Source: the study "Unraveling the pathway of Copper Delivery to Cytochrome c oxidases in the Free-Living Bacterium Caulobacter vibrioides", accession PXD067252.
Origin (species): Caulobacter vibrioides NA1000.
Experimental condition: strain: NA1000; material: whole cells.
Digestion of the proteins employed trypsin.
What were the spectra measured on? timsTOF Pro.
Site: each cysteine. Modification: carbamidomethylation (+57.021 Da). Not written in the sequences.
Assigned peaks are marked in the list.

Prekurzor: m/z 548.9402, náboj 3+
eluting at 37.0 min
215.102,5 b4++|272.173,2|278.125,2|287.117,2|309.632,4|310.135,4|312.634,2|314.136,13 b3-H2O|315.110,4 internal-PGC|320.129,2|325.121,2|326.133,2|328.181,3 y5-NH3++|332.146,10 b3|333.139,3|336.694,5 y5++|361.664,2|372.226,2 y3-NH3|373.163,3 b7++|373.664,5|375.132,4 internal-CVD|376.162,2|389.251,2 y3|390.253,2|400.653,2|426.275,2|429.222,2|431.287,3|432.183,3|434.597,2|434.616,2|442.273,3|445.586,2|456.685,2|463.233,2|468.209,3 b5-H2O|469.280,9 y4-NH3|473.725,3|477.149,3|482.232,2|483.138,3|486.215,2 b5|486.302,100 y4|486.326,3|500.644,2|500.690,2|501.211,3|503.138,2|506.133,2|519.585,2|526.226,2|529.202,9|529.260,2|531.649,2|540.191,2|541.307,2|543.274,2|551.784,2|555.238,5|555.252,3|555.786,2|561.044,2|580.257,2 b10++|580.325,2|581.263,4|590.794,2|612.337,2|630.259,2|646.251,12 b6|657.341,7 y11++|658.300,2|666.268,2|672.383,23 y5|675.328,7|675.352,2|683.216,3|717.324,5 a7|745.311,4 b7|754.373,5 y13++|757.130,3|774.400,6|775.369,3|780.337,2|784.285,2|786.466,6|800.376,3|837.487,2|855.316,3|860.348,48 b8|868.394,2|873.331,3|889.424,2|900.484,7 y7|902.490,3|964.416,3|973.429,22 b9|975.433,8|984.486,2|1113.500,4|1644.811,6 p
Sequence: HGHPGCVDLWPLTR
How sure: 99%
Lower-ranked matches: none in contention
Chemical formula: C73H109N23O19S | Calculated mass: 1643.7991 Da | Precursor error: -0.2 ppm | Intensity explained: 59% | Bond coverage: 10 of 13 | Taxon: Caulobacter vibrioides | Observed mass: 1643.799 Da